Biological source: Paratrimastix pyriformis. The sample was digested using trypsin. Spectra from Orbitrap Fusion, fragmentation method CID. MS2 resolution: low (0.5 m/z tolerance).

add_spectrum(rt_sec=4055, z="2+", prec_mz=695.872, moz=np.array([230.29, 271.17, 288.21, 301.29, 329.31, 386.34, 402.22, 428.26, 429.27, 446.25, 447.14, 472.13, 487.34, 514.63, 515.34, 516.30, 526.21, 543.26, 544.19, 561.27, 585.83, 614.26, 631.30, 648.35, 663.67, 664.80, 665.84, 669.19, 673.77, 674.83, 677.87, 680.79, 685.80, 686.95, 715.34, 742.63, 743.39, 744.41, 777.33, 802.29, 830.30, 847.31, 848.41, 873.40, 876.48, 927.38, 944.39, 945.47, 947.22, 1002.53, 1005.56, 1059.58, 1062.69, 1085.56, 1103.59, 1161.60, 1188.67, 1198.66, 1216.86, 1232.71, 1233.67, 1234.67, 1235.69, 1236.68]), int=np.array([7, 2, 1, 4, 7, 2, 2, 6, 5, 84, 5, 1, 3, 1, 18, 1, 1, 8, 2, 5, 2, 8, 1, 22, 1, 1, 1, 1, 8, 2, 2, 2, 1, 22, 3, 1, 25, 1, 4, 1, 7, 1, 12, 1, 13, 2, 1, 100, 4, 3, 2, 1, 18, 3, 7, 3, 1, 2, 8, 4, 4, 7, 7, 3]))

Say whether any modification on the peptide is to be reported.
Yes. Modification(s): a TMT 6/10/11-plex tag on the N-terminus.

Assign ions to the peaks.
288.21 → y2 +IR
446.25 → y4 +GT
561.27 → y5 +D
648.35 → y6 +S
777.33 → y7 +E
876.48 → y8 +V
1062.69 → y10 +GE
329.31 → b1 +[+229.1629]-V
515.34 → b3 +GE
614.26 → b4 +V
743.39 → b5 +E
945.47 → b7 +SD
1002.53 → b8 +G
1103.59 → b9 +T
428.26 → y4-H2O
543.26 → y5-H2O
927.38 → b7-H2O
1085.56 → b9-H2O
301.29 → a1
487.34 → a3
715.34 → a5
686.95 → precursor-H2O²⁺
447.14 → y4 iso1
516.30 → b3 iso1
544.19 → y5-H2O iso1
744.41 → b5 iso1

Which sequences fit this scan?
[+229.1629]-VGEVESDGTIR 99%

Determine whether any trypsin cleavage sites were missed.
No, none.

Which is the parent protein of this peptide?
Polymer-forming cytoskeletal family protein (PAPYR_5261, A0ABQ8UQI2), residues 44 to 54.